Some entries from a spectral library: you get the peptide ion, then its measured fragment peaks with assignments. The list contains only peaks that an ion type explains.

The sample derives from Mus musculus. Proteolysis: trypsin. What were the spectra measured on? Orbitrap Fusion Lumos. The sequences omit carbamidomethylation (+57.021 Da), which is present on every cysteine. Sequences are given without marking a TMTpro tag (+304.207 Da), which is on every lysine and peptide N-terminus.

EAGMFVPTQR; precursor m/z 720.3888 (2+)
1006.512 63 = y9
939.502 40 = b6
935.476 26 = y8
840.431 61 = b5
747.430 18 = y6
693.359 41 = b4
600.350 26 = y5
501.281 58 = y4
484.253 56 = y4-NH3
305.216 100 = tag ion
303.179 19 = y2
286.155 20 = y2-NH3
175.119 77 = y1
120.081 43 = imm F
Confidence: secure

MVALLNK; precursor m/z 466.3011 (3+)
719.447 27 = b4
691.455 6 = a4
678.449 8 = y3
661.429 2 = y3-NH3
606.363 100 = b3
578.371 9 = a3
565.366 42 = y2
548.337 10 = y2-NH3
535.326 58 = b2
507.329 6 = a2
451.321 20 = y1
436.257 35 = b1
408.263 8 = a1
305.216 16 = tag ion
228.135 1 = internal LN
Confidence: secure

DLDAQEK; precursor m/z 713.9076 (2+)
1007.575 16 = y6
976.498 39 = b6
894.487 13 = y5
847.449 71 = b5
779.463 48 = y4
719.395 39 = b4
708.422 13 = y3
691.398 16 = y3-NH3
648.356 100 = b3
580.365 44 = y2
562.361 10 = y2-H2O
533.332 11 = b2
451.323 74 = y1
420.244 64 = b1
305.216 51 = tag ion
Confidence: secure

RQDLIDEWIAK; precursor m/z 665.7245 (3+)
1174.617 100 = b7
1045.595 40 = b6
704.402 20 = b3
680.876 18 = b8²⁺
635.446 25 = y3
587.822 33 = b7²⁺
523.300 51 = b6²⁺
522.359 82 = y2
451.323 49 = y1
409.250 11 = b4²⁺
352.706 41 = b3²⁺
305.217 21 = tag ion
159.092 61 = imm W
112.088 12 = imm R-NH3
102.055 10 = imm E
101.071 12 = imm Q
Confidence: secure